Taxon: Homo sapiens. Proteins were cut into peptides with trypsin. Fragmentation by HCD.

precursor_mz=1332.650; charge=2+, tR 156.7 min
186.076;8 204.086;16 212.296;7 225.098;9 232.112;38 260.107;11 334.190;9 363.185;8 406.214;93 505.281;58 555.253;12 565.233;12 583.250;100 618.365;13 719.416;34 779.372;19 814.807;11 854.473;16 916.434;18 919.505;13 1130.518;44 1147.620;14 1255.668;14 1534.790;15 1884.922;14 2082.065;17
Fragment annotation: {"y3 +C[Carbamidomethyl]VK": 406.214, "y4 +V": 505.281, "y5 +L": 618.365, "y6 +T": 719.416, "y8 +AE": 919.505, "y10 +LN[Deamidated]": 1147.620, "y13 +NC[Carbamidomethyl]I": 1534.790, "y18": 2082.065, "b5": 583.250, "b7 +PV": 779.372, "b8 +H": 916.434, "b10 +VD": 1130.518, "b5-18": 565.233, "a5": 555.253, "internal-SH": 225.098, "internal-VC[Carbamidomethyl]-28": 232.112, "internal-VC[Carbamidomethyl]": 260.107, "internal-HPV": 334.190}
Possible sequences: {"KDDSHPVHVDNC[Carbamidomethyl]ILN[Deamidated]AETLVC[Carbamidomethyl]VK": "high, 85%"}
PTMs: carbamidomethylation on C12, deamidation on N15 and carbamidomethylation on C21 | Formula: C112H182N32O39S2 | Calculated mass: 2663.2683 Da | Cleavages seen: 10 of 22